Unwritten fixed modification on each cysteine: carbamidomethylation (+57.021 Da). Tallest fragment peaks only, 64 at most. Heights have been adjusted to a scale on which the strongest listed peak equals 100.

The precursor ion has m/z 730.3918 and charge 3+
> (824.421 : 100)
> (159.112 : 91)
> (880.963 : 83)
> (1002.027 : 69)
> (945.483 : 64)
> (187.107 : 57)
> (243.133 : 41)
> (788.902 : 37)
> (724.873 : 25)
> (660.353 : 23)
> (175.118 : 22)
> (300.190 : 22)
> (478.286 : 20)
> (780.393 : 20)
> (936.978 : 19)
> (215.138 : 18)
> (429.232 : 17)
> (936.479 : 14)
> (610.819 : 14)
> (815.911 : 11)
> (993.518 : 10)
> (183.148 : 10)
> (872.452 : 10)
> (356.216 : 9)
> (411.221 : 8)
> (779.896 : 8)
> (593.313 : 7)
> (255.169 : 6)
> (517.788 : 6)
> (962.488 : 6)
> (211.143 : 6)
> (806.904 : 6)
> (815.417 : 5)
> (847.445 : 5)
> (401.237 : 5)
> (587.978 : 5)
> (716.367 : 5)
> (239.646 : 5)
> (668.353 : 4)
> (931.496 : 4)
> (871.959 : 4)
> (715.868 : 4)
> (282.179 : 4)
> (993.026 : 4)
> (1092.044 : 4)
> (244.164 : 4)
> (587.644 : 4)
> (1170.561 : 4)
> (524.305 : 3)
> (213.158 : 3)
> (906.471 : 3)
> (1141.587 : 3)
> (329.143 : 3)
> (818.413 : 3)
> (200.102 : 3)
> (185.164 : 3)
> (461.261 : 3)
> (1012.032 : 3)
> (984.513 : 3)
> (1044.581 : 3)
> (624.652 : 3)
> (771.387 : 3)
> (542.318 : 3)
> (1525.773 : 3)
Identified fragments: y1 175.118, y3 478.286, y3(2+) 239.646, y4 593.313, y7 906.471, y8(2+) 517.788, y10(2+) 610.819, y11(2+) 660.353, y12(2+) 724.873, y13(2+) 788.902, y14(2+) 824.421, y15(2+) 880.963, y16(2+) 945.483, y17(2+) 1002.027, y17(3+) 668.353, b2 187.107, b3 300.190, b4 429.232, b5 542.318, y3-NH3 461.261, y6-NH3 818.413, y12-H2O(2+) 715.868, y12-NH3(2+) 716.367, y13-H2O(2+) 779.896, y13-NH3(2+) 780.393, y14-H2O(2+) 815.417, y14-NH3(2+) 815.911, y15-H2O(2+) 871.959, y15-NH3(2+) 872.452, y16-H2O(2+) 936.479, y16-NH3(2+) 936.978, y17-H2O(2+) 993.026, y17-NH3(2+) 993.518, b3-H2O 282.179, b4-H2O 411.221, b5-H2O 524.305, a2 159.112, a4 401.237, int(VL-CO) 185.164, int(AQ) 200.102, int(VL) 213.158, int(LE-CO) 215.138, int(LE) 243.133, int(AQE) 329.143, int(LEL) 356.216
Ranking:
* SVLELAQEVGEKALEDFRR [confident]
Elemental formula: C95H157N27O32 | Theoretical neutral mass: 2188.1488 Da | Mass error: +2.2 ppm | Share of listed intensity explained: 92% | Bonds covered: 13 of 18 | Order taken from the database: S1-V2, G10-E11, A13-E15, F17-R18

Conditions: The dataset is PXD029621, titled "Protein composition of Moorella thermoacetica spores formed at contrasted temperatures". The sample derives from Moorella thermoacetica ATCC 39073. Recorded for this sample: strain: ATCC 39073; material: spores; treatment: sporulation at 55 °C; medium: meat liver agar; extract: total spore protein extract. For digestion, trypsin was used. Instrument: Exactive Plus; fragmentation: HCD.